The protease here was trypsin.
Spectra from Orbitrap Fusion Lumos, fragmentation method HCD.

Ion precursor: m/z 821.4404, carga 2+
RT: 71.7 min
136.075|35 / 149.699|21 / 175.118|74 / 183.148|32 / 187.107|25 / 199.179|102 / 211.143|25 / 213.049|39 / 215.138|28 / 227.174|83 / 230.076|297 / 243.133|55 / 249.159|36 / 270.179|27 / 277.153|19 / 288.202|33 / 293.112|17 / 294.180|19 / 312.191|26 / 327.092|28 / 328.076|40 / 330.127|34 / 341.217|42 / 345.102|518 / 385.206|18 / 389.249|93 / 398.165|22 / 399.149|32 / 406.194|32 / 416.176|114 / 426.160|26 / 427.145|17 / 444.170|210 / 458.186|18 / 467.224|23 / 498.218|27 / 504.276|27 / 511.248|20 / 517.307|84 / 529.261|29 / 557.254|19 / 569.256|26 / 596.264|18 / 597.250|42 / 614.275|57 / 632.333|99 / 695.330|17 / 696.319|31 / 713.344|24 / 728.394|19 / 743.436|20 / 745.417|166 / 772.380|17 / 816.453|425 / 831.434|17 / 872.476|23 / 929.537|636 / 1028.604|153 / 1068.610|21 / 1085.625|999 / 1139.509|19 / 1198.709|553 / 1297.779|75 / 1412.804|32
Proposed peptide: NDDVLGVIALQDTLR (likely, 70%) or NDDVLGVLALQDTLR (unlikely, 25%)
I/L variants: identical fragment masses.
Neutral mass: 1640.866 Da
Matched peaks for the first candidate: 175.12 y1, 288.20 y2, 389.25 y3, 504.28 y4, 632.33 y5, 745.42 y6, 816.45 y7, 929.54 y8, 1028.60 y9, 1085.63 y10, 1198.71 y11, 1297.78 y12, 1412.80 y13, 230.08 b2, 345.10 b3, 444.17 b4, 557.25 b5, 614.28 b6, 713.34 b7, 728.39 y6-NH3, 213.05 b2-NH3, 327.09 b3-H2O, 328.08 b3-NH3, 426.16 b4-H2O, 427.15 b4-NH3, 596.26 b6-H2O, 597.25 b6-NH3, 695.33 b7-H2O, 696.32 b7-NH3, 416.18 a4, 529.26 a5, 215.14 int. TL, 270.18 int. VLG, 330.13 int. DDV, 341.22 int. GVIA, 385.21 int. DVLG